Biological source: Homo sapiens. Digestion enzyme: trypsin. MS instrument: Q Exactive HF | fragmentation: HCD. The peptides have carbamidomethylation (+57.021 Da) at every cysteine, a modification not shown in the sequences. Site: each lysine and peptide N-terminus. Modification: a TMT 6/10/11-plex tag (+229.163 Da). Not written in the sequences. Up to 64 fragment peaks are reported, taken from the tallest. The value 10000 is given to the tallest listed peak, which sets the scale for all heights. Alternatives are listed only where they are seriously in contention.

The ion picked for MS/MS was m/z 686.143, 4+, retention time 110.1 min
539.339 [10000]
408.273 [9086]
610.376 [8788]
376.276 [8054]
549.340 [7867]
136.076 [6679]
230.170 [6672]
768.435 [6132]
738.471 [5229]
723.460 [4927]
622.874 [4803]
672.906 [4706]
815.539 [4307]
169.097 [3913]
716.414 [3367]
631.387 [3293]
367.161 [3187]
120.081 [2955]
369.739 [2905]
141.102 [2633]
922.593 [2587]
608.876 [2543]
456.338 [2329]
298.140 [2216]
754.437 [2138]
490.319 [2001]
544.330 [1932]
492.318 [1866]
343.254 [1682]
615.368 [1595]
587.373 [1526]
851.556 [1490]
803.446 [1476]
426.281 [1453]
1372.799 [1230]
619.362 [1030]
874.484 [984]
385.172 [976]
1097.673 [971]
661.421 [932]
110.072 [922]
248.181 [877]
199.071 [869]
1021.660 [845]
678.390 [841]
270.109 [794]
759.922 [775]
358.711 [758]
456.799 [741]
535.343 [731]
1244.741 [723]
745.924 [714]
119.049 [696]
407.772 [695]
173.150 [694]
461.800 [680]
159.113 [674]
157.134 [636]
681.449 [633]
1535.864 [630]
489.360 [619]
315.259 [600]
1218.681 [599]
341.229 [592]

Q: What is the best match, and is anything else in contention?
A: {"LKDPANFQYPAESVLAYK": "high, 99%"}

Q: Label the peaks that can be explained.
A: 539.339: y2 | 408.273: b3^2 | 610.376: y3 | 376.276: y1 | 549.340: b6^2 | 136.076: immonium Y | 230.170: tag ion | 768.435: b9^2 | 723.460: y4 | 622.874: b7^2 | 815.539: b3 | 169.097: PA internal | 120.081: immonium F | 141.102: PA-28 internal | 298.140: PAE internal | 492.318: b5^2 | 343.254: b1 | 1372.799: b8 | 385.172: PAES internal | 1097.673: b6 | 678.390: b8-17^2 | 759.922: b9-17^2 | 456.799: b4^2 | 1244.741: b7 | 1535.864: b9 | 315.259: a1
Further peaks fit a co-eluting peptide: LLPQGLAVYASPENK, charge 3, m/z 686.74; its peaks: 456.338: b2 | 490.319: y2 | 619.362: y3 | 681.449: b4 | 716.414: y4 | 738.471: b5 | 803.446: y5 | 851.556: b6 | 874.484: y6 | 922.593: b7 | 1021.660: b8